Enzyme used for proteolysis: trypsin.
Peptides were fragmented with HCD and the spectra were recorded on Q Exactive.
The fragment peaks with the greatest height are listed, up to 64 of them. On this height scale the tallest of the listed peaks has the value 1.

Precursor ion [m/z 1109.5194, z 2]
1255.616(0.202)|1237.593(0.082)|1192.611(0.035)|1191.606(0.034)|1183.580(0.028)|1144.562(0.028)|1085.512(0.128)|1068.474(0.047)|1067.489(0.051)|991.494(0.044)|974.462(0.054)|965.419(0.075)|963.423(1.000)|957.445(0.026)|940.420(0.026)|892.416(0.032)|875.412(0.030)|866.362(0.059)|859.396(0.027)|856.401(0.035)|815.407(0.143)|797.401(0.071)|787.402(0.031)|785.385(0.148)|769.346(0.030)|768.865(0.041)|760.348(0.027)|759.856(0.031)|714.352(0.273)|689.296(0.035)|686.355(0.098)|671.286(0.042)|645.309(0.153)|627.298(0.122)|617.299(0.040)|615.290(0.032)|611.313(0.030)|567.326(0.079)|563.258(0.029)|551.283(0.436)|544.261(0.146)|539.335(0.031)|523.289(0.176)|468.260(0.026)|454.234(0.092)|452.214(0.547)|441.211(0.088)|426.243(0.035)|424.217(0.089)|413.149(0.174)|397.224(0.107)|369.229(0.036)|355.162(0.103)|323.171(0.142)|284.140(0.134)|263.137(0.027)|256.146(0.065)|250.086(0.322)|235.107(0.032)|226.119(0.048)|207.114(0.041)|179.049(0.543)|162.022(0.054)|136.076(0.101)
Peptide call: VAPWIM(ox)TPNTQPPQEVYAC(cam) 0.90
Molecular formula: C99H148N24O30S2
Mass error: +0.4 ppm
Intensity explained: 74%
Bond coverage: 8 of 18
Observed mass: 2217.024 Da
Cleavage: one end was not made by the enzyme
Fragment ions:
m/z 136.076: imm(Y)
m/z 179.049: y1+
m/z 207.114: internal YA-CO
m/z 226.119: internal QP
m/z 235.107: internal YA
m/z 250.086: y2+
m/z 256.146: internal PW-CO
m/z 263.137: internal VY
m/z 284.140: internal PW
m/z 323.171: internal QPP
m/z 355.162: internal PQE
m/z 397.224: internal PWI
m/z 413.149: y3+
m/z 424.217: internal TQPP
m/z 441.211: internal PNTQ
m/z 452.214: internal PPQE
m/z 468.260: internal APWI
m/z 539.335: a5+
m/z 544.261: internal PWIM(ox)
m/z 551.283: internal PPQEV
m/z 567.326: b5+
m/z 645.309: internal PWIM(ox)T
m/z 714.352: b6+
m/z 797.401: b7-H2O+
m/z 815.407: b7+
m/z 866.362: y7+
m/z 963.423: y8+
m/z 1237.593: b11-H2O+
m/z 1255.616: b11+